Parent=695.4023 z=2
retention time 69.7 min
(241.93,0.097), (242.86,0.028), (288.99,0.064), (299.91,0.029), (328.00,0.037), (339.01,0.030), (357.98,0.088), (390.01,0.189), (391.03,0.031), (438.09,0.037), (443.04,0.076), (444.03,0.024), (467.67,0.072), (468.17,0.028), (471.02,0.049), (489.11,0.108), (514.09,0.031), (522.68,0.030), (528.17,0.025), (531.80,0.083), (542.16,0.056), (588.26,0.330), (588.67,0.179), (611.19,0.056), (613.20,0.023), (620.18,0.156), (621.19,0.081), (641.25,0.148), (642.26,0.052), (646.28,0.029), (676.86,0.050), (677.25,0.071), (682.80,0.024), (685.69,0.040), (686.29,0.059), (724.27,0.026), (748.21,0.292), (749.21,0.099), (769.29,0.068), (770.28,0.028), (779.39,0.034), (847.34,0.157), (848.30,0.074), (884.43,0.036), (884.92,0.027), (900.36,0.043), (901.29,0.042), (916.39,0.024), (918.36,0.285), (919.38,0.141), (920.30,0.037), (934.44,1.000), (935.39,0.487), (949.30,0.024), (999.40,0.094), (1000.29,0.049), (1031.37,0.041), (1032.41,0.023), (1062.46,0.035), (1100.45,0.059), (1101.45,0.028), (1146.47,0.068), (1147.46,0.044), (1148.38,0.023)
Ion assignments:
mz,ion
531.80,y9++
588.26,y10++
611.19,y5
724.27,y6
779.39,b7
934.44,y8
935.39,y8 isotope
Possible identities: {"VDLKPLISETFK": "almost certain"}
Formula: C65H108N14O19
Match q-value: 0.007
Order not fixed by the main ion series: V1-D2, P5-L6, S8-K12

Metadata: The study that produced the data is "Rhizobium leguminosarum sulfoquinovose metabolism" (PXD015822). The sample material stems from Rhizobium cf. leguminosarum. Experimental condition: material: whole cell lysate; treatment: sulfoquinovose. Enzyme used for proteolysis: trypsin. The fragmentation method was CID, and the measurements were made on LTQ Orbitrap Elite. Low-resolution MS/MS; allow 0.5 m/z on fragment masses.